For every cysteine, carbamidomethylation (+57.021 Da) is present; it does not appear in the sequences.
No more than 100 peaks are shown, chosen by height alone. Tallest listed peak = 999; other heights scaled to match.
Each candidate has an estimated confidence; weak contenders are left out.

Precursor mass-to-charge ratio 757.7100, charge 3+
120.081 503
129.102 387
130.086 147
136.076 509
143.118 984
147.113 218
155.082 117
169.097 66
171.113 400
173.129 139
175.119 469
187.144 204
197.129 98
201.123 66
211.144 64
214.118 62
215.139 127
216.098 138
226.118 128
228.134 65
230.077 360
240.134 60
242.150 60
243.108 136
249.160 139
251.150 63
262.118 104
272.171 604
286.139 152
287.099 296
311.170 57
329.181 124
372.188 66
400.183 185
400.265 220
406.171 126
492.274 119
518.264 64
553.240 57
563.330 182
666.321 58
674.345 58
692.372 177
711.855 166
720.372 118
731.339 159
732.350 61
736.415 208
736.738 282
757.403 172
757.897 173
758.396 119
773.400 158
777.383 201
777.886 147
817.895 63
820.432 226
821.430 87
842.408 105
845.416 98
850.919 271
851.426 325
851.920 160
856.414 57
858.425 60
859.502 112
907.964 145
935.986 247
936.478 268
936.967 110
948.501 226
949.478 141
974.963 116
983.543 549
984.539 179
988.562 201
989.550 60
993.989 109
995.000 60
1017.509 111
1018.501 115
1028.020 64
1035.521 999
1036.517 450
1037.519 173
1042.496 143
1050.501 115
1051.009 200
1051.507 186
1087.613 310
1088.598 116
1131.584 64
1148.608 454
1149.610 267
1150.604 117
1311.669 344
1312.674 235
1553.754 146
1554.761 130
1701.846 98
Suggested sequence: AVNDGLFNQYISQQEYKPR as its M+1 isotope (0.90)
Formula: C101H152N28O32
Intensity explained: 63%
Cleavages seen: 14 of 18
Protein: Muskelin (MKLN1, Q9UL63)
Protein positions: 232-250
Precursor neutral mass: 2270.108 Da (M+1 peak)
Residues whose order the peaks leave open: A1-V2, N3-D4, G5-L6, S12-Q13
Fragment matches: 1035.521 is y8, 143.118 is a2, 272.171 is y2, 136.076 is immonium Y, 120.081 is immonium F, 175.119 is y1, 1148.608 is y9, 1036.517 is y8 M+1, 171.113 is b2, 230.077 is internal-ND, 1311.669 is y10, 851.426 is y13++ M+1, 287.099 is internal-NDG, 850.919 is y13++, 1149.610 is y9 M+1, 1312.674 is y10 M+1, 820.432 is y6, 400.265 is y3, 777.383 is y12++, 1051.009 is y17++ M+1, 1051.507 is y17++ M+2, 400.183 is b4, 563.330 is y4, 692.372 is y5, 1037.519 is y8 M+2, 711.855 is y11-NH3++, 851.920 is y13++ M+2, 286.139 is internal-DGL, 777.886 is y12++ M+1, 1553.754 is y12, 173.129 is internal-IS-CO, 216.098 is internal-SQ, 243.108 is internal-NQ, 1554.761 is y12 M+1, 406.171 is internal-NQY, 329.181 is internal-ISQ, 720.372 is y11++, 1150.604 is y9 M+2, 1018.501 is y8-NH3, 1050.501 is y17++, 1017.509 is y8-H2O, 842.408 is y13-NH3++, 262.118 is internal-FN, 821.430 is y6 M+1, 372.188 is a4, 201.123 is internal-IS, 1131.584 is y9-NH3, 518.264 is y8++, 214.118 is internal-VN, 553.240 is internal-FNQY, 311.170 is internal-ISQ-H2O

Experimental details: The specimen is from Homo sapiens. Sample conditions: run type: fraction series; strain: HEK293; material: cells; dose: 250 µg peptide; fraction: 06. Protein cleavage by trypsin. These are HCD spectra.